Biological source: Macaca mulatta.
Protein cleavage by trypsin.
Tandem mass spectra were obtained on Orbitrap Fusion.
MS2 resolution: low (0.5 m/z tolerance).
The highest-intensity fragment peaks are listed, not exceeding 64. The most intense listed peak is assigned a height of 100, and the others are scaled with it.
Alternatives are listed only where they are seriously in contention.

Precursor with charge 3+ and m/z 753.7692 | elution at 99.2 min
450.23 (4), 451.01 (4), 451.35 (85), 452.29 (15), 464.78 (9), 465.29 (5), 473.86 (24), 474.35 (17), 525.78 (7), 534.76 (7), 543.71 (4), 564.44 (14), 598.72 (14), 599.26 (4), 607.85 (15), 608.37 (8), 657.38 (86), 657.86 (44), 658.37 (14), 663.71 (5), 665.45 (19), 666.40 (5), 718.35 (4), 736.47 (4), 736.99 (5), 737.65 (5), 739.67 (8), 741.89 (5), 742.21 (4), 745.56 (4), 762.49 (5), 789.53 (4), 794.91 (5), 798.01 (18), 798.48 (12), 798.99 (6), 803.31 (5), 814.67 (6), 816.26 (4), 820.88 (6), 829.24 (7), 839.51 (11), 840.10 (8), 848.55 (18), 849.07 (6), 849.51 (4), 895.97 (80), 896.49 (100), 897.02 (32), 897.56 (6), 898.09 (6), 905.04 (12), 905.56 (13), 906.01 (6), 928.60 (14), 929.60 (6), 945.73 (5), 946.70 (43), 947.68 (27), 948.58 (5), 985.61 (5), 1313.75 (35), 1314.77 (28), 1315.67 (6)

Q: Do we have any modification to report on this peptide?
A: Yep: a TMTpro tag on the N-terminus and a TMTpro tag on K15.

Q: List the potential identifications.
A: [TMTpro]-YLDMGTTQVPLATLK[TMTpro] - confident, 99%

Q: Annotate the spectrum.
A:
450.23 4 unassigned
451.01 4 unassigned
451.35 85 y1
452.29 15 y1 iso1
464.78 9 unassigned
465.29 5 unassigned
473.86 24 y6++
474.35 17 unassigned
525.78 7 unassigned
534.76 7 b7-H2O++
543.71 4 unassigned
564.44 14 y2
598.72 14 unassigned
599.26 4 unassigned
607.85 15 b8++
608.37 8 unassigned
657.38 86 b9++
657.86 44 unassigned
658.37 14 unassigned
663.71 5 unassigned
665.45 19 y3
666.40 5 y3 iso1
718.35 4 unassigned
736.47 4 y4
736.99 5 unassigned
737.65 5 unassigned
739.67 8 unassigned
741.89 5 unassigned
742.21 4 unassigned
745.56 4 unassigned
762.49 5 b11++
789.53 4 unassigned
794.91 5 unassigned
798.01 18 b12++
798.48 12 unassigned
798.99 6 unassigned
803.31 5 unassigned
814.67 6 unassigned
816.26 4 unassigned
820.88 6 unassigned
829.24 7 unassigned
839.51 11 b13-H2O++
840.10 8 y13++
848.55 18 b13++
849.07 6 unassigned
849.51 4 unassigned
895.97 80 b14-H2O++
896.49 100 y14++
897.02 32 unassigned
897.56 6 unassigned
898.09 6 unassigned
905.04 12 b14++
905.56 13 unassigned
906.01 6 unassigned
928.60 14 y6-H2O
929.60 6 unassigned
945.73 5 unassigned
946.70 43 y6
947.68 27 y6 iso1
948.58 5 unassigned
985.61 5 b6
1313.75 35 b9
1314.77 28 b9 iso1
1315.67 6 unassigned

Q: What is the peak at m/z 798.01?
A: The signal at m/z 798.01 is annotated b12++: the first 12 residues (YLDMGTTQVPLA), charge 2+.